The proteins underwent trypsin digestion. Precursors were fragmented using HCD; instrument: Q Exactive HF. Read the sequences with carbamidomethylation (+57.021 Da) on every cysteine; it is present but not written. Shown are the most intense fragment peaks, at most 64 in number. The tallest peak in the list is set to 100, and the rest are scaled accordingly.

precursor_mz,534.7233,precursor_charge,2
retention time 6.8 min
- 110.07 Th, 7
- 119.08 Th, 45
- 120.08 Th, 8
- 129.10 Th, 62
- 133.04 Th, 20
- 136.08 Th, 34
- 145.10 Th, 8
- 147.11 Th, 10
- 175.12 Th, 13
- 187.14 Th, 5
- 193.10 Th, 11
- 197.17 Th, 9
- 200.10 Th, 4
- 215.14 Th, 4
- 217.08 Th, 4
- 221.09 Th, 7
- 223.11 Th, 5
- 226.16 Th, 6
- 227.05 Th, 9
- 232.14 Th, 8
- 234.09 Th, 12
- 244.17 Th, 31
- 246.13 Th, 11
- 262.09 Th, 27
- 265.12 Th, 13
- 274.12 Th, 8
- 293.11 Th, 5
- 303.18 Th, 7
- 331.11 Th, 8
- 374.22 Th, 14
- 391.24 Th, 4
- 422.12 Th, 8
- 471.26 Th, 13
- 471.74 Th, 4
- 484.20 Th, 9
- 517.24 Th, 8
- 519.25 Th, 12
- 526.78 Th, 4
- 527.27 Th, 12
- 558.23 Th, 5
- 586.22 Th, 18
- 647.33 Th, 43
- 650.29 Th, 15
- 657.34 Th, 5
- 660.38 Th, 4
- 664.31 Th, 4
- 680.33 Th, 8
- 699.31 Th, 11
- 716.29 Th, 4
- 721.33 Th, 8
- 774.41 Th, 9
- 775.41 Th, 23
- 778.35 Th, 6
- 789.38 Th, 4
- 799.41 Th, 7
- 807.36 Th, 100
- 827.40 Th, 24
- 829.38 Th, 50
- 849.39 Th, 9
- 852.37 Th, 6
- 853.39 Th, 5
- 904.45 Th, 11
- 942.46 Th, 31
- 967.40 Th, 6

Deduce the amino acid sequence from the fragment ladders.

A neutral mass of 1067.432 Da follows from the precursor at m/z 534.7233 with charge 2+.

y series from the C-terminal end, starting value H2O + H+ (19.018):
y1 175.12: +156.10 = R
y2 232.14: +57.02 = G
y3 303.18: +71.04 = A
y4 374.22: +71.04 = A
y6 647.33: +273.11 = a gap, perhaps C(+57.02) + L/I, or S + W
y7 807.36: +160.03 = C(+57.02)
y8 967.40: +160.04 = C(+57.02)
From the last y ion to the intact peptide (MH+): 101.04 = T

Starting from a proton (1.007), the b series reads from the N-terminus:
b2 262.09: +261.08 = a gap, perhaps C(+57.02) + T, or M(+15.99) + N
b3 422.12: +160.03 = C(+57.02)

Result: TCC[gap 273.11]AAGR, incomplete where a mass is shown.

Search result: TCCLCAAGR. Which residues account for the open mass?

- LC[+57.0215]: calculated 273.115, observed 273.11
Calculated mass 1067.431 Da; observed 1067.432 Da.

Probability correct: 99%
Peaks accounted for: 807.36 -> y7, 647.33 -> y6, 262.09 -> b2, 133.04 -> imm C(cam), 374.22 -> y4, 175.12 -> y1, 234.09 -> a2, 484.20 -> y8(2+), 232.14 -> y2, 422.12 -> b3, 303.18 -> y3, 967.40 -> y8, 200.10 -> internal AAG